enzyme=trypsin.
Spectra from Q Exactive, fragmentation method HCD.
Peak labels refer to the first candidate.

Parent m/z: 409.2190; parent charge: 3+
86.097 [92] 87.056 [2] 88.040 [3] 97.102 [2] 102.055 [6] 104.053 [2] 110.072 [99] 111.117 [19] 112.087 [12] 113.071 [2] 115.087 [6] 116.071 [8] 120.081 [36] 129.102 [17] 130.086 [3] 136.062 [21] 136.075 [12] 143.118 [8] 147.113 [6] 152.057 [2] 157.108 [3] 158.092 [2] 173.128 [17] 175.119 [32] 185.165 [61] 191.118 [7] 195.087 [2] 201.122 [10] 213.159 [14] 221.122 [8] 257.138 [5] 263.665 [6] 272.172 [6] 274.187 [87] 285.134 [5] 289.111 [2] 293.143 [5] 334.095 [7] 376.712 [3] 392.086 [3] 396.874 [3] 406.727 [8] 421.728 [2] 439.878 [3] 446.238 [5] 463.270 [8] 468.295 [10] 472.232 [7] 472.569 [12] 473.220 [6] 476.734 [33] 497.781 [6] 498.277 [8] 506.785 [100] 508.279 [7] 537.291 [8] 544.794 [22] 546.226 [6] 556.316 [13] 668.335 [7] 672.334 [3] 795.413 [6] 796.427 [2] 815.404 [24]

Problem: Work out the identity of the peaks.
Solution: 86.10 = immonium L/I | 88.04 = immonium D | 102.06 = immonium E | 110.07 = immonium H | 112.09 = immonium R-NH3 | 120.08 = immonium F | 157.11 = y1-H2O+ | 158.09 = y1-NH3+ | 175.12 = y1+ | 221.12 = b3++ | 257.14 = a2+ | 274.19 = y2+ | 285.13 = b2+ | 446.24 = y4+ | 476.73 = b8++ | 537.29 = b4-NH3+ | 544.79 = y9++ | 672.33 = y6+

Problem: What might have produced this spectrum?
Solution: HFRLPEGDVR
Posterior probability: 0.99

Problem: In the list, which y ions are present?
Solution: y1, y2, y4, y6 and y9.

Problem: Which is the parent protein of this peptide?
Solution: Methylcrotonyl-CoA carboxylase biotin-containing subunit (CCNA_02250, A0A0H3C9X8), residues 362 to 371.